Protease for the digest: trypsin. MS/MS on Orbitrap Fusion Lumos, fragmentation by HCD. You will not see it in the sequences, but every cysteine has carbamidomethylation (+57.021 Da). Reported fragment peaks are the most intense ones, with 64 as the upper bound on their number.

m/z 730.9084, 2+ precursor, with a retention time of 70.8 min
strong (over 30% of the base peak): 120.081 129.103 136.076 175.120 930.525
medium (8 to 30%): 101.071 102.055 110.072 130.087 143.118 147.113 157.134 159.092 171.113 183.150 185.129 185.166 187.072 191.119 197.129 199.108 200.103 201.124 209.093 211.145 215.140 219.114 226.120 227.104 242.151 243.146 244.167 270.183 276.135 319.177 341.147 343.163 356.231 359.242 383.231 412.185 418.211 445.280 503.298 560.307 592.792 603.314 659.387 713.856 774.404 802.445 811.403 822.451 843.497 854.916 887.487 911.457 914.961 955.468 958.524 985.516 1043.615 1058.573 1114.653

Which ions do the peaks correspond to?
mz,ion
147.113,y1
445.280,y4
560.307,y5
843.497,y8
930.525,y9
1043.615,y10
1114.653,y11
219.114,b2
276.135,b3
418.211,b5
129.103,y1-H2O
130.087,y1-NH3
191.119,a2
200.103,int AGA
101.071,imm Q
120.081,imm F

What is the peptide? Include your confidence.
1. FAGAALSGLLDGQLK 0.99

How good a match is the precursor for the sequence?
Theoretical m/z = 730.9090, thus error = -0.8 ppm.